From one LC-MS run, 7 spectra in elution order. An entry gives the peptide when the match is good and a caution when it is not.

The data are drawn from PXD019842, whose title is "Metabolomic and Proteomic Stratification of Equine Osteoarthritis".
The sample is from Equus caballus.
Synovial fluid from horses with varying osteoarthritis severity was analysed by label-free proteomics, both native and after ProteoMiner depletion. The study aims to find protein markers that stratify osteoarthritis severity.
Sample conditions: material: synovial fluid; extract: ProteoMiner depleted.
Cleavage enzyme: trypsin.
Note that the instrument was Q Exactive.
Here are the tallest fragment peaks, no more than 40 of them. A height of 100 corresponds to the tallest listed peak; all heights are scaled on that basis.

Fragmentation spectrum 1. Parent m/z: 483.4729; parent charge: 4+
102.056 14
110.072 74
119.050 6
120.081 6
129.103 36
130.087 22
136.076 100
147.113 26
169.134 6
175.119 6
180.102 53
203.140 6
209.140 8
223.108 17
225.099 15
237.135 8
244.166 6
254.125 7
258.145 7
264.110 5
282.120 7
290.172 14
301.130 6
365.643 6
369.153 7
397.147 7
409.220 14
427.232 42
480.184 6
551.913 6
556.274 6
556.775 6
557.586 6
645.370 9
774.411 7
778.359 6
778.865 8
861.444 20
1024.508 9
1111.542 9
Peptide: IM(+15.99)N(+0.98)GSHYSYSENRVEK
Match probability: 90%
Theoretical neutral mass: 1929.8527 Da
Error: +5.1 ppm
Observed mass: 1929.862 Da
Order not fixed by the main ion series: I1-M2, G4-Y7, N12-E15
Annotation: E immonium (102.06) | H immonium (110.07) | y1-H2O+ (129.10) | y1-NH3+ (130.09) | Y immonium (136.08) | y1+ (147.11) | int. SH (225.10) | y2-H2O+ (258.15) | int. GSH-H2O (264.11) | int. GSH (282.12) | int. HY (301.13) | int. N(+0.98)GSH (397.15) | y9++ (556.27) | y9++ iso1 (556.78) | y14+++ (557.59) | y5+ (645.37) | y6+ (774.41) | y13++ (778.36) | y13++ iso1 (778.87) | y7+ (861.44) | y8+ (1024.51) | y9+ (1111.54)

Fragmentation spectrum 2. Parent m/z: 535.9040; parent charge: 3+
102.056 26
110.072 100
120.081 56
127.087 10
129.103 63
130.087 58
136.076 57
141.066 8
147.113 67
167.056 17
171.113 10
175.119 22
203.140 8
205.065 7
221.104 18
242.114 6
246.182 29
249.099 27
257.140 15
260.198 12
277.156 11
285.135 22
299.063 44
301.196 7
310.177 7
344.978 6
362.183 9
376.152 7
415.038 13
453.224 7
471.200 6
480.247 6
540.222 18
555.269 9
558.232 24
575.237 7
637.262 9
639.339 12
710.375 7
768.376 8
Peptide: M(+15.99)GEYGFHEYTEVK
Match probability: 99%
Theoretical neutral mass: 1604.6817 Da
Error: +5.3 ppm
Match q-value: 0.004
Observed mass: 1604.690 Da
Specificity: one end was not made by the enzyme
Order not fixed by the main ion series: M1-G2, E3-Y4, G5-F6, Y9-E11
Annotation: E immonium (102.06) | H immonium (110.07) | F immonium (120.08) | y1-H2O+ (129.10) | y1-NH3+ (130.09) | Y immonium (136.08) | b2-CH4SO+ (141.07) | y1+ (147.11) | b2+ (205.07) | y2+ (246.18) | int. FH-CO (257.14) | int. FH (285.14) | y7++ (453.22) | int. GFHE (471.20) | y9++ (555.27) | b6-CH4SO+ (637.26) | y5+ (639.34) | y6+ (768.38)

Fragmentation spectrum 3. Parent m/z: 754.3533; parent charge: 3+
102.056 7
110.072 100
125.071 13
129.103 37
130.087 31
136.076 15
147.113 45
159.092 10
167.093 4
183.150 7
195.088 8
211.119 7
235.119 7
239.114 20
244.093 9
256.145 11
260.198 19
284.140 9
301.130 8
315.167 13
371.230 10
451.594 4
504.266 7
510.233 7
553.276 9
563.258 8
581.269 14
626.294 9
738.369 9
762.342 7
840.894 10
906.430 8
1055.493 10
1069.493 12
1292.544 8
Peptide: AN(+0.98)GVTHPIDYHTTDYADEIK
Match probability: 85%
Could also be: something else [15%]
Theoretical neutral mass: 2260.0284 Da
Error: +4.3 ppm
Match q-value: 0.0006
Observed mass: 2260.038 Da
Order not fixed by the main ion series: A1-G3, V4-H6, P7-D9, T12-D14, Y15-A16, D17-E18
Annotation: E immonium (102.06) | H immonium (110.07) | y1-H2O+ (129.10) | y1-NH3+ (130.09) | Y immonium (136.08) | y1+ (147.11) | int. TH-CO (211.12) | int. HP (235.12) | int. TH (239.11) | b3+ (244.09) | y2+ (260.20) | int. YH (301.13) | y3-H2O+ (371.23) | y4+ (504.27) | a6+ (553.28) | b6-H2O+ (563.26) | b6+ (581.27) | int. PIDYH (626.29) | y6+ (738.37) | b14++ (762.34) | y14++ (840.89) | b9+ (906.43) | y9+ (1055.49) | b10+ (1069.49)

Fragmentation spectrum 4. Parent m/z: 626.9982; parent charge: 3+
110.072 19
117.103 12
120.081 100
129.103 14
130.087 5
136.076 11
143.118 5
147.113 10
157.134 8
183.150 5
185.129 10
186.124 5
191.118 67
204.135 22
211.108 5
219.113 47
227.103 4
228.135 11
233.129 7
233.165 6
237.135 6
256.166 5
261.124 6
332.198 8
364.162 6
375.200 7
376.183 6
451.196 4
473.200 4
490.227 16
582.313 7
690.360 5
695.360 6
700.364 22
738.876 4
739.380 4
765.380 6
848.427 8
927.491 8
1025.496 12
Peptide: AFLASPEHVNLPINGN(+0.98)GK
Match probability: 85%
Could also be: AFLASPEHVNLPIN(+0.98)GNGK [10%]
The doubt is over which residue is modified.
Theoretical neutral mass: 1877.9636 Da
Error: +4.9 ppm
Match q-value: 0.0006
Observed mass: 1877.973 Da
Order not fixed by the main ion series: A1-F2, P6-E7, H8-V9, N10-L11, P12-I13, G15-N16
Annotation, taking the likeliest candidate: H immonium (110.07) | F immonium (120.08) | y1-H2O+ (129.10) | y1-NH3+ (130.09) | y1+ (147.11) | int. LA-CO (157.13) | int. LA (185.13) | y2-H2O+ (186.12) | a2+ (191.12) | y2+ (204.14) | b2+ (219.11) | int. PE (227.10) | int. NL (228.14) | int. HV (237.14) | b3+ (332.20) | int. PEH (364.16) | y4+ (376.18) | int. SPEH (451.20) | y5-NH3+ (473.20) | y5+ (490.23) | y11++ (582.31) | int. PEHVNL (690.36) | y13++ (695.36) | y7+ (700.36) | y14++ (738.88) | y14++ iso1 (739.38) | y9+ (927.49)

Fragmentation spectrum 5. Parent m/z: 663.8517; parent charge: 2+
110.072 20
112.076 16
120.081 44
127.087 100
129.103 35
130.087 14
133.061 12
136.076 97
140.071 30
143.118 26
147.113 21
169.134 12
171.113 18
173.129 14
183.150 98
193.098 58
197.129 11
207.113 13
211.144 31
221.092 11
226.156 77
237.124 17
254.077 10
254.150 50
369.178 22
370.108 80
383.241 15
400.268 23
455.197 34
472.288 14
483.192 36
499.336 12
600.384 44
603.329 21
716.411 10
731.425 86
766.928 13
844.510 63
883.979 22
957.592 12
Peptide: C(+39.99)EPIIMTVPRK
Match probability: 70%
Could also be: something else [30%]
Observed mass: 1325.689 Da
Annotation: y1-H2O+ (129.10) | y1-NH3+ (130.09) | y1+ (147.11) | b3+ (370.11) | y3-NH3+ (383.24) | y3+ (400.27) | a4+ (455.20) | b4+ (483.19) | y4+ (499.34) | y5+ (600.38) | y6+ (731.43) | y7+ (844.51) | y8+ (957.59)

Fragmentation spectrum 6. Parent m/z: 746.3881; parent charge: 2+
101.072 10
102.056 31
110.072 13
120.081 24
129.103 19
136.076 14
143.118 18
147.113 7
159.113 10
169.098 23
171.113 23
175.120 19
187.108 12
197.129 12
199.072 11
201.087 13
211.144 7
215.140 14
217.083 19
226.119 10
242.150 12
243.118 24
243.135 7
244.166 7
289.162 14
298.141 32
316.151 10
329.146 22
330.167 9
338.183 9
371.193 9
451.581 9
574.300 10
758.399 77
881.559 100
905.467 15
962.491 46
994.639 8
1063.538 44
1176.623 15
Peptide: VSELTGFPQMLGGR
Match probability: 99%
Theoretical neutral mass: 1490.7551 Da
Error: +4.4 ppm
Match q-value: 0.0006
Observed mass: 1490.762 Da
Specificity: one end was not made by the enzyme
Order not fixed by the main ion series: V1-S2, P8-L11
Annotation: Q immonium (101.07) | E immonium (102.06) | F immonium (120.08) | int. LG-CO (143.12) | a2+ (159.11) | b2-H2O+ (169.10) | int. LG (171.11) | y1+ (175.12) | b2+ (187.11) | int. LT-H2O (197.13) | int. SE-H2O (199.07) | int. LT (215.14) | int. SE (217.08) | int. PQ (226.12) | int. EL (243.14) | y3+ (289.16) | b3-H2O+ (298.14) | b3+ (316.15) | int. SEL (330.17) | y7-NH3++ (371.19) | y7+ (758.40) | y8+ (905.47) | y9+ (962.49) | y10+ (1063.54) | y11+ (1176.62)

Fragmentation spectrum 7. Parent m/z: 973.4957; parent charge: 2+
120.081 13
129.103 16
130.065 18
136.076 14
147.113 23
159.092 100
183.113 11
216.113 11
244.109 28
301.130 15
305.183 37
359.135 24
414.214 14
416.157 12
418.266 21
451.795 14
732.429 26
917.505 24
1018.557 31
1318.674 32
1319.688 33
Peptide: IGWGDVGGWTGQGGSILGTK
Match probability: 90%
Theoretical neutral mass: 1944.9694 Da
Error: +3.8 ppm
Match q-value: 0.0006
Observed mass: 1944.977 Da
Specificity: one end was not made by the enzyme
Order not fixed by the main ion series: I1-G4, D5-V6, G7-W9, G11-Q12, G13-I16, G18-T19
Annotation: y1-H2O+ (129.10) | y1+ (147.11) | W immonium (159.09) | int. GW-CO (216.11) | int. GW (244.11) | int. GWG (301.13) | y3+ (305.18) | int. WGD (359.14) | b4+ (414.21) | int. GWGD (416.16) | y4+ (418.27) | y8+ (732.43) | y10+ (917.51) | y11+ (1018.56) | y14+ (1318.67) | y14+ iso1 (1319.69)